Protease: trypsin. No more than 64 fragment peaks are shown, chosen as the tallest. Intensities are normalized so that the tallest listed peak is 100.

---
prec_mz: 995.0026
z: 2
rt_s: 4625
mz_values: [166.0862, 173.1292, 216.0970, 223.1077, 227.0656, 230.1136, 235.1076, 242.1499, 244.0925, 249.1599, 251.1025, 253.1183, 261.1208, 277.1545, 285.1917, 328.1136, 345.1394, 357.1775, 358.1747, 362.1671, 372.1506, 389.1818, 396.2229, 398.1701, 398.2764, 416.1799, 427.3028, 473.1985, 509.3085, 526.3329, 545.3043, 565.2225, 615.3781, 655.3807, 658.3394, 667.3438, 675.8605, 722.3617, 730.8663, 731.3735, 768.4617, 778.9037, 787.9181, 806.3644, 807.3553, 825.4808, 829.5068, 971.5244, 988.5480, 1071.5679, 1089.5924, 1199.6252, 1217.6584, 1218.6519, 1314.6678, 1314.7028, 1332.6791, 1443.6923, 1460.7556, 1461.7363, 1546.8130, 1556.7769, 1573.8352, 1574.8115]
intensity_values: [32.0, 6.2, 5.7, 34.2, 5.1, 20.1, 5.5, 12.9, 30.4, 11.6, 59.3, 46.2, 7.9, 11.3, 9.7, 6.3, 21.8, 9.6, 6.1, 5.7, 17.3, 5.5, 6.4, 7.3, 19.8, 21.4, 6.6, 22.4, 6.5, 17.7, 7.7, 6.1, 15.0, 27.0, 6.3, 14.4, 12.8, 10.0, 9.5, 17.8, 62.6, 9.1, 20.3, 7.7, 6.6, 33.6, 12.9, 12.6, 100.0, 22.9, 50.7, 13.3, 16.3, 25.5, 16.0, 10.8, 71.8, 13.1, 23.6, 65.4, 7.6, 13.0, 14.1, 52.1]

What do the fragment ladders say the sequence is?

The precursor at m/z 995.0026 with charge 2+ has a neutral mass of 1987.991 Da.

With water plus a proton (19.018) as the starting point, the y ladder from the C-terminus reads:
y1 166.0862: +147.0684 = F
y2 253.1183: +87.0321 = S
y3 416.1799: +163.0616 = Y
Delta (MH+ - last y): 1572.82 = a gap that this step does not resolve

b series, N-terminal residue first, counted from a proton (1.007):
b(n) 285.1917: +284.1844 = a gap that may be K + R (this step gives no order)
b(n) 398.2764: +113.0847 = L/I
b(n) 526.3329: +128.0565 = Q
b(n) 655.3807: +129.0478 = E
b(n) 768.4617: +113.0810 = L/I
b(n) 825.4808: +57.0191 = G
b(n) 988.5480: +163.0672 = Y
b(n) 1089.5924: +101.0444 = T
b(n) 1217.6584: +128.0660 = Q
b(n) 1332.6791: +115.0207 = D
b(n) 1460.7556: +128.0765 = Q
b(n) 1573.8352: +113.0796 = L/I
Whole peptide (MH+, less water) minus the last b ion: 397.15 = a gap that this step does not resolve

That gives {284.1844}LQELGYTQDQLYSF; these steps do not settle the rest. Mass does not tell L from I, so L stands for either.

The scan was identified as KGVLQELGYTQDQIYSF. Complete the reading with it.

- KGV: calculated 284.185, observed 284.1844
The whole peptide comes to 1987.989 Da, against 1987.991 measured.

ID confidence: 0.99
Fragment ions:
y1	166.0862
int(QD-CO)	216.0970
int(YS-CO)	223.1077
int(TQ)	230.1136
y2-H2O	235.1076
int(LQ)	242.1499
int(QD)	244.0925
int(IY-CO)	249.1599
int(YS)	251.1025
y2	253.1183
int(IY)	277.1545
b3	285.1917
int(TQD)	345.1394
int(DQI)	357.1775
int(QDQ)	372.1506
y3-H2O	398.1701
b4	398.2764
y3	416.1799
int(TQDQ)	473.1985
b5-NH3	509.3085
b5	526.3329
b10++	545.3043
b6	655.3807
b12-NH3++	658.3394
b13-NH3++	722.3617
b13++	730.8663
b7	768.4617
b14-NH3++	778.9037
b8	825.4808
b9-NH3	971.5244
b9	988.5480
b10-H2O	1071.5679
b10	1089.5924
b11-H2O	1199.6252
b11	1217.6584
b12-H2O	1314.6678
b12	1332.6791
b13-NH3	1443.6923
b13	1460.7556
b14-NH3	1556.7769
b14	1573.8352